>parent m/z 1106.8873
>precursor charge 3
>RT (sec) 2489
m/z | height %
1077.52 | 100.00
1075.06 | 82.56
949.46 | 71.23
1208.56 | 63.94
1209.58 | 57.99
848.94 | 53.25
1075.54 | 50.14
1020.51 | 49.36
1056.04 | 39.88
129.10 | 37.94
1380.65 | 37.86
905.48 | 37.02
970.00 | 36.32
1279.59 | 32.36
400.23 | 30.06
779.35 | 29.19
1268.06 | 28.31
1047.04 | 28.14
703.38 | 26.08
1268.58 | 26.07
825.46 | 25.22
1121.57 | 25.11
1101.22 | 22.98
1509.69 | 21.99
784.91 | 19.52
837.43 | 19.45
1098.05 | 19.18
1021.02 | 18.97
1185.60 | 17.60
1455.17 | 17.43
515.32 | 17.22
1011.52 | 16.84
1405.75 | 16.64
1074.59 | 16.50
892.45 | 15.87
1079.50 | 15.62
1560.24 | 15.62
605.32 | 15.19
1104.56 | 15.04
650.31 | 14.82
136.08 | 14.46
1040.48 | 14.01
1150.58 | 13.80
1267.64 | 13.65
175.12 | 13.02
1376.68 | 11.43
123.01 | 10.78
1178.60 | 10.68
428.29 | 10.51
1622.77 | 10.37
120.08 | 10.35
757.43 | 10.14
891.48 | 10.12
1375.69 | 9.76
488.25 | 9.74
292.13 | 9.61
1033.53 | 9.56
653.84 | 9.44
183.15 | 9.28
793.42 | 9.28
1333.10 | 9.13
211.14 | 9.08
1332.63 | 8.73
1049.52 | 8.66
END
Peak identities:
  175.12 y1
  400.23 y4
  650.31 y6
  779.35 y7
  949.46 y9
  1077.52 y11
  1208.56 y12
  1279.59 y13
  1380.65 y14
  1509.69 y15
  1622.77 y16
  825.46 b7
  605.32 b11^2
  653.84 b12^2
  1405.75 b13
  703.38 b13^2
  784.91 b14^2
  848.94 b15^2
  905.48 b16^2
  970.00 b17^2
  1056.04 b19^2
  1121.57 b20^2
  1185.60 b22^2
  1033.53 b9-H2O
  1011.52 b18-H2O^2
  1047.04 b19-H2O^2
  1101.22 parent-NH3^3
  292.13 internal YQ
  488.25 internal PVYQ
  120.08 Imm-F
  136.08 Imm-Y
Possible sequences:
1. KTLNPRDPESAPVYQLETAMGAGIECFPGAR (0.90)
PTMs: none; Bonds covered: 16 of 30; Source protein: UTP--glucose-1-phosphate uridylyltransferase (Amuc_1741, B2UMK3); Species: Akkermansia muciniphila; Residues the ladder does not order: K1-D7, P8-A11, G21-A22, G23-I24, C26-F27, P28-A30

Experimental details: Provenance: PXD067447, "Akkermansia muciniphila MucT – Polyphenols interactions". Sample from Akkermansia muciniphila ATCC BAA-835. Sample conditions: strain: MucT (ATCC BAA-835); material: cells; medium: basal medium; treatment: vehicle control; time: 21 h. Digest: trypsin. Precursors were fragmented using HCD; instrument: Orbitrap Exploris 480.